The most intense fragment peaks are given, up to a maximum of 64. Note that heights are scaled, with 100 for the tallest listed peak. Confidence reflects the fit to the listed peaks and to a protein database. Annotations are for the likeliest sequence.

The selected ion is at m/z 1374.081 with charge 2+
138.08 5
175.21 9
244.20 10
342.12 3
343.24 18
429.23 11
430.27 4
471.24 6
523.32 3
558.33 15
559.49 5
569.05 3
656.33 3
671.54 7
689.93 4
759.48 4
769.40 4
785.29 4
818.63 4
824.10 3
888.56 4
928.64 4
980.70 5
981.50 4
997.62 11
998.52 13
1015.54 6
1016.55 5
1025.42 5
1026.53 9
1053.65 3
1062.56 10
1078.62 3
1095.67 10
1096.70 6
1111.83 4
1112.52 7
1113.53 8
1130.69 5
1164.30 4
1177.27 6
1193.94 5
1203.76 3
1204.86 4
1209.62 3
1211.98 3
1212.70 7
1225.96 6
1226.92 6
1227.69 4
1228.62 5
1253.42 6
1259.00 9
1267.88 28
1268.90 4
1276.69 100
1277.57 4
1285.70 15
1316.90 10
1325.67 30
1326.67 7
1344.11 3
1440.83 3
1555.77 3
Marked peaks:
* 175.21 = y1
* 342.12 = y2
* 656.33 = y5
* 769.40 = y6
* 1026.53 = y8
* 1113.53 = y9
* 1228.62 = y10
* 1440.83 = y12
* 1555.77 = y13
* 1095.67 = y18(2+)
* 429.23 = b4
* 759.48 = b7
* 1025.42 = b9
* 244.20 = y2-H3PO4
* 343.24 = y3-H3PO4
* 471.24 = y4-H3PO4
* 671.54 = y6-H3PO4
* 928.64 = y8-H3PO4
* 1015.54 = y9-H3PO4
* 1130.69 = y10-H3PO4
* 1209.62 = b11-H3PO4
* 997.62 = b18-H3PO4(2+)
* 558.33 = b5 or y5-H3PO4
* 430.27 = b4 13C
Call: KANDESNEHS[+79.9663]DVIDSQELSKVS[+79.9663]R, near certain, 98%
Elemental formula: C104H173N33O50P2
Monoisotopic mass: 2746.1484 Da
Bond coverage: 13 of 22
Taxon: Homo sapiens
Precursor neutral mass: 2746.147 Da

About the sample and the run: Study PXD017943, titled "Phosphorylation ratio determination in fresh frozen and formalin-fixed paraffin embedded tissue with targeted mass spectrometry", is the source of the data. Source organism: Homo sapiens. Instrument | Orbitrap Fusion Lumos. The fragment scans are low resolution (about ±0.5 m/z).